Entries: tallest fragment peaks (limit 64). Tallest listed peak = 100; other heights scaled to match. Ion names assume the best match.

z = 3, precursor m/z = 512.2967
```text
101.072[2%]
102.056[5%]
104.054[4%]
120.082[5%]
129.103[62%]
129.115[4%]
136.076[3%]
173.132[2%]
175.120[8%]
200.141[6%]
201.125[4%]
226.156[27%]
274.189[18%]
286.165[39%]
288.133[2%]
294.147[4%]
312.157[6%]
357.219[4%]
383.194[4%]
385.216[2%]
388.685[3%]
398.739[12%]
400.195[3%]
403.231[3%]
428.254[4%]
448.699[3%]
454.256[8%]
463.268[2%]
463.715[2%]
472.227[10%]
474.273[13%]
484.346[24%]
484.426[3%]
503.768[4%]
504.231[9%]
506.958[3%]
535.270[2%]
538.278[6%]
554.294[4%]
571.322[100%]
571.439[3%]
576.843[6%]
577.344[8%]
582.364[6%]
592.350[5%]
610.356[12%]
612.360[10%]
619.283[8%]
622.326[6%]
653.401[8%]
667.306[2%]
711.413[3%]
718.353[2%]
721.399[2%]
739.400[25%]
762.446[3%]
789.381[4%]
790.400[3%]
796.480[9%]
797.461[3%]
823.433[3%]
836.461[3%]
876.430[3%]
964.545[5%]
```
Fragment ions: 571.322 -> y5, 286.165 -> y5 2+, 226.156 -> internal-PK, 739.400 -> b7, 274.189 -> y2, 474.273 -> y4, 610.356 -> b6, 398.739 -> y7 2+, 612.360 -> y11 2+, 796.480 -> y7, 577.344 -> y10 2+ isotope, 175.120 -> y1, 454.256 -> y8-H2O 2+, 576.843 -> y10 2+, 312.157 -> b3, 582.364 -> a6, 200.141 -> internal-AK, 592.350 -> b6-H2O, 964.545 -> b9, 102.056 -> imm(E), 294.147 -> b3-H2O, 383.194 -> b4, 129.115 -> imm(R), 201.125 -> internal-SI, 554.294 -> y5-NH3, 428.254 -> internal-AKVE, 403.231 -> y3, 836.461 -> b8, 463.268 -> y8 2+, 721.399 -> b7-H2O, 385.216 -> y3-H2O
Proposed peptides:
- [Glu->pyro-Glu]-ESIAKVEPKPAEVR, 70%
Observed mass: 1533.868 Da

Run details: Material from Acididesulfobacillus acetoxydans was analysed. Experimental condition: strain: DSM 29876; material: cells; medium: anoxic basal medium with glycerol and yeast extract; time: mid-exponential phase; treatment: sulfate as electron acceptor (20 mM sulfate). Proteins were digested with trypsin. Precursors were fragmented using HCD; instrument: Orbitrap Exploris 480.